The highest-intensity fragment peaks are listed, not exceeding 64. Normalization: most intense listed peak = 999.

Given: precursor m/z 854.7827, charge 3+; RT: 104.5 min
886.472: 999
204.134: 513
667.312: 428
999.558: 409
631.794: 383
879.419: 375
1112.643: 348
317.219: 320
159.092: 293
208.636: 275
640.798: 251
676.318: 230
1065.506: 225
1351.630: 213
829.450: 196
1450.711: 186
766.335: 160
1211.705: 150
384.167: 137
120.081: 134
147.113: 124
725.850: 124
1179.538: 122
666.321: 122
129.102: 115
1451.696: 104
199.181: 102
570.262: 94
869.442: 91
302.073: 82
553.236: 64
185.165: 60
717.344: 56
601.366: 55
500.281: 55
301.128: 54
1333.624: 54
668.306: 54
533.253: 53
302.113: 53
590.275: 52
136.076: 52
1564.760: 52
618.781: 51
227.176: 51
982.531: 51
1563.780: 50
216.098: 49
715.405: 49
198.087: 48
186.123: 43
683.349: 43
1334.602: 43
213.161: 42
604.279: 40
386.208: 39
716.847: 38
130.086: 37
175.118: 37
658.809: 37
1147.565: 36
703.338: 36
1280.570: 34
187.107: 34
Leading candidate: DIDHGEVLWNTAVIIGNNGNIIGK, probability 99%
PTMs: none; Calculated monoisotopic mass: 2561.3238 Da; Explained intensity: 80%; Bond coverage: 15 of 23; Source protein: Beta-ureidopropionase (PYD3, Q8H183); Residues: 186-209; Protein's organism: Arabidopsis thaliana; Neutral mass: 2561.326 Da; Order not shown by the fragments: D1-V7, G19-I21
Interpreted peaks: y1-H2O 129.102, y1-NH3 130.086, y1 147.113, imm. W 159.092, internal VL-CO 185.165, y2-H2O 186.123, y2-NH3 187.107, internal NT-H2O 198.087, internal II-CO 199.181, y2 204.134, internal VL 213.161, internal NT 216.098, internal II 227.176, internal WN 301.128, y3 317.219, y10(2+) 500.281, b9(2+) 533.253, b10(2+) 590.275, y6 601.366, b11-H2O(2+) 631.794, b11(2+) 640.798, b12-H2O(2+) 667.312, b12(2+) 676.318, y7 715.405, b13-H2O(2+) 716.847, b13-NH3(2+) 717.344, b13(2+) 725.850, b7 766.335, y8 829.450, y9-NH3 869.442, b8 879.419, y9 886.472, y10-NH3 982.531, y10 999.558, b9 1065.506, y11 1112.643, b10 1179.538, y12 1211.705, b12-H2O 1333.624, b12-NH3 1334.602, b12 1351.630, b14 1563.780

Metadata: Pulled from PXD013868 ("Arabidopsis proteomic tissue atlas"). The sample material stems from Arabidopsis thaliana. Sample details: strain: Columbia-0; genotype: wild type. Digestion enzyme: trypsin. For these measurements the instrument was Q Exactive HF and fragmentation was done by HCD.